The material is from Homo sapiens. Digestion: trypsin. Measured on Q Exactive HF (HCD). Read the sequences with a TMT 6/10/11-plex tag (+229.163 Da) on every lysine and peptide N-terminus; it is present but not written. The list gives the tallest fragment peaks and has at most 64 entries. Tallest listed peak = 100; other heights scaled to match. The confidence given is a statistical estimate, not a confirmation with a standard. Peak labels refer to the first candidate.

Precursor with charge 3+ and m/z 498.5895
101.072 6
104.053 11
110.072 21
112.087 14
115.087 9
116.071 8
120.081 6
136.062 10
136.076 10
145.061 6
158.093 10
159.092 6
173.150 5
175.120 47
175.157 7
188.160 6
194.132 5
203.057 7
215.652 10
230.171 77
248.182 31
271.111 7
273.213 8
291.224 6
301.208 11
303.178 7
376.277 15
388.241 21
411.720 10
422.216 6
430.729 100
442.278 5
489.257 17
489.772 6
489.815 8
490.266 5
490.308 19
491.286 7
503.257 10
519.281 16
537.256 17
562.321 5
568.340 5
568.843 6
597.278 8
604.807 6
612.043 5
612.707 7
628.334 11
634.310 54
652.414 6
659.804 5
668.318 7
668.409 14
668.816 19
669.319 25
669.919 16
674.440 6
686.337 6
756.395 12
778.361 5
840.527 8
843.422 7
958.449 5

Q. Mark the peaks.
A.
101.072 → Q immonium
104.053 → M immonium
112.087 → R-NH3 immonium
145.061 → int SG
158.093 → y1-NH3
159.092 → W immonium
175.120 → y1
230.171 → cleaved tag
273.213 → a1
301.208 → b1
303.178 → y2
388.241 → b2
422.216 → y7-NH3^2+
430.729 → y7^2+
489.257 → y3
491.286 → a3
503.257 → b8^2+
519.281 → b3
597.278 → y10^2+
628.334 → y4-NH3
634.310 → b4
756.395 → y6-NH3
778.361 → b6
843.422 → y7-NH3
958.449 → y8-NH3

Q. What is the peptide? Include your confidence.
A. ASMDSGARWQR
Estimated probability: 0.99
Other possibilities: n/a